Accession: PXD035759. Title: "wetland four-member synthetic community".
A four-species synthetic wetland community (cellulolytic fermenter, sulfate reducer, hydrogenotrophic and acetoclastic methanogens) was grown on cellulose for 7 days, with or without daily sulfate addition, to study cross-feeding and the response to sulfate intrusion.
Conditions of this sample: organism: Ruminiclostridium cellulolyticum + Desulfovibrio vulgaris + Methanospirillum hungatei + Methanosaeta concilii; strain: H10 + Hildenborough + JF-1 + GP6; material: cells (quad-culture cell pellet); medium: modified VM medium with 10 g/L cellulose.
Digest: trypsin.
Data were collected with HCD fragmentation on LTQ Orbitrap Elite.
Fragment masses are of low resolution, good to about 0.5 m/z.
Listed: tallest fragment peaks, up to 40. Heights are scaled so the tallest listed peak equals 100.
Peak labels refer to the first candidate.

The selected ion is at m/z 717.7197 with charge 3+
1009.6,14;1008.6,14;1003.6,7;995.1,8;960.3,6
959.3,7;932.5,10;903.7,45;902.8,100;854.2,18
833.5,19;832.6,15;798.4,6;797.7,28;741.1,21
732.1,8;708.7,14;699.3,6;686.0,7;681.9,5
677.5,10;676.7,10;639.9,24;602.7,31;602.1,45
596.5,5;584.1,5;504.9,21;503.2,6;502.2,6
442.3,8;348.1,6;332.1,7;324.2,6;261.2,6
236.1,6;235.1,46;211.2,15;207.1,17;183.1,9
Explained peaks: 442.3 y(4), 1008.6 y(9), 504.9 y(9)^2, 584.1 y(11)^2 +SA, 676.7 y(13)^2 +GE, 741.1 y(14)^2 +Q, 797.7 y(15)^2 +I, 854.2 y(16)^2 +L, 902.8 y(17)^2 +P, 602.1 y(17)^3, 959.3 y(18)^2 +L, 235.1 b(2) +YA, 348.1 b(3) +L, 732.1 y(14)-18^2, 207.1 a(2)
Candidate: YALPLIQGESAPPKEDGLPR
Estimated probability: 99%
PTMs: none; Precursor mass error: +0.0 ppm; Explained intensity: 55%; Backbone bonds with an ion: 9 of 19; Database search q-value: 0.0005; From protein: Pyrophosphate--fructose 6-phosphate 1-phosphotransferase (pfp, B8I4R1); Observed mass: 2150.137 Da; Order not shown by the fragments: Y1-A2, G8-E9, S10-A11, P12-D16, G17-R20